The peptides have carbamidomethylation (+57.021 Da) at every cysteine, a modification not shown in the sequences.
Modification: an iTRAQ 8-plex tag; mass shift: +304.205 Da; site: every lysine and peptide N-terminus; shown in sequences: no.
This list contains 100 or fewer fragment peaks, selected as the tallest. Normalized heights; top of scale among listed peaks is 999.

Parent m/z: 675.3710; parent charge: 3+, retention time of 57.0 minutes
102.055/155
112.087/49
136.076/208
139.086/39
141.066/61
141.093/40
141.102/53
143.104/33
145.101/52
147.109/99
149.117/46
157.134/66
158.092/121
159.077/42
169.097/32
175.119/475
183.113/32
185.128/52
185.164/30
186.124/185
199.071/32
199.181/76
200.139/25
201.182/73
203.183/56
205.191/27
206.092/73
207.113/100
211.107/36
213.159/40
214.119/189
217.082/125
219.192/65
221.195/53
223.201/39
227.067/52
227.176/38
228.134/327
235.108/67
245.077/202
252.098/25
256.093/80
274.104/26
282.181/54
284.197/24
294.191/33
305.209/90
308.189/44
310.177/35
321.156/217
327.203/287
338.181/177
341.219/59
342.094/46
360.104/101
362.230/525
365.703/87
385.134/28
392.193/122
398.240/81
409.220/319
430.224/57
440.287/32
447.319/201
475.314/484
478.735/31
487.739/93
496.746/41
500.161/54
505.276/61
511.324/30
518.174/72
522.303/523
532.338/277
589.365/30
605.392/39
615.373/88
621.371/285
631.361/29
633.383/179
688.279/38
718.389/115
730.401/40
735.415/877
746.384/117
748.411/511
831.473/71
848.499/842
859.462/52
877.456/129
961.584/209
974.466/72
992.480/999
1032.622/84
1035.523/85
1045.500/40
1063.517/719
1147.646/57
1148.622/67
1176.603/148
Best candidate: GLGTDEDAIINVLAYR
Posterior probability: 0.99
Calculated monoisotopic mass: 2023.0893 Da | Precursor mass error: +0.9 ppm | Intensity explained: 86% | Cleavages seen: 15 of 15
Matched peaks: E immonium 102.055 | R-NH3 immonium 112.087 | Y immonium 136.076 | internal GT-H2O 141.066 | internal AI-CO 157.134 | y1-NH3 158.092 | internal GT 159.077 | y1 175.119 | internal AI 185.128 | internal VL-CO 185.164 | internal NV-CO 186.124 | internal TD-H2O 199.071 | internal II-CO 199.181 | internal IN-CO 200.139 | internal AY-CO 207.113 | internal VL 213.159 | internal NV 214.119 | internal TD 217.082 | internal DE-H2O 227.067 | internal II 227.176 | internal IN 228.134 | internal AY 235.108 | internal DE 245.077 | internal GTD-H2O 256.093 | internal GTD 274.104 | internal VLA 284.197 | y2-NH3 321.156 | internal INV 327.203 | y2 338.181 | internal IIN 341.219 | internal DED-H2O 342.094 | internal DED 360.104 | b1 362.230 | y3-NH3 392.193 | internal NVLA 398.240 | y3 409.220 | internal IINV 440.287 | a2 447.319 | b2 475.314 | y4-NH3 505.276 | y4 522.303 | b3 532.338 | a4 605.392 | b4-H2O 615.373 | y5 621.371 | b4 633.383 | y6-NH3 718.389 | b5-H2O 730.401 | y6 735.415 | b5 748.411 | y7-NH3 831.473 | y7 848.499 | b6 877.456 | y8 961.584 | b7-H2O 974.466 | b7 992.480 | y9 1032.622 | a8 1035.523 | b8-H2O 1045.500 | b8 1063.517 | y10 1147.646 | b9 1176.603

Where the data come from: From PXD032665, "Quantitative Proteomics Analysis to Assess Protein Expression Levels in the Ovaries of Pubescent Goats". The sample under study is from Capra hircus. Recorded for this sample: strain: Anhui white goat; material: ovary; itraq mix: prepubertal and pubertal ovaries. Proteins were digested with trypsin. Source instrument: Q Exactive HF.